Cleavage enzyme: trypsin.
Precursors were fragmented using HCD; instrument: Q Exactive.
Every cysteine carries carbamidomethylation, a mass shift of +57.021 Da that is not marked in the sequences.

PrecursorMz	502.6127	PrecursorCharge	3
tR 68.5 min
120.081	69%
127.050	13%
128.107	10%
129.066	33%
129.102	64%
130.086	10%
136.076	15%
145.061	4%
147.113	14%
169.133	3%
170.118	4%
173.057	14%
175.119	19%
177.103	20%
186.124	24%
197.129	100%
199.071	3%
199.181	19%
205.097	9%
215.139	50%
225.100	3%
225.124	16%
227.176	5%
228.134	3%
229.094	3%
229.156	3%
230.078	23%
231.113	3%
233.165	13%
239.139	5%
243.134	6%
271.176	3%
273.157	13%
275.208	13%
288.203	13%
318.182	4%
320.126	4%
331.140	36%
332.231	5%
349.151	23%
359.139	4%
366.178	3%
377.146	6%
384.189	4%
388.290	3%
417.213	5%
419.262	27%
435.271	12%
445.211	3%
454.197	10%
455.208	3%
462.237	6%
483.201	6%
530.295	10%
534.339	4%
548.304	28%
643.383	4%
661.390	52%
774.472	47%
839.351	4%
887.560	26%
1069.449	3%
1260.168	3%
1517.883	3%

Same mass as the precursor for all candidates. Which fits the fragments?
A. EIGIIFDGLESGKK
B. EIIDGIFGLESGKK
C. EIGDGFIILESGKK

C, which is EIGDGFIILESGKK.

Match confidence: high
Peaks accounted for: immonium F = 120.081, int(SG-H2O) = 127.050, y1-H2O = 129.102, y1-NH3 = 130.086, int(SG) = 145.061, y1 = 147.113, int(GD) = 173.057, int(GF-CO) = 177.103, int(GK) = 186.124, int(II-CO) = 199.181, int(GF) = 205.097, a2 = 215.139, b2-H2O = 225.124, int(II) = 227.176, int(GDG) = 230.078, b2 = 243.134, int(SGK) = 273.157, y2 = 275.208, int(GFI) = 318.182, int(DGF) = 320.126, y3 = 332.231, int(GDGF) = 377.146, y4 = 419.262, b5-H2O = 454.197, y5-H2O = 530.295, y5 = 548.304, y6-H2O = 643.383, y6 = 661.390, y7 = 774.472, y8 = 887.560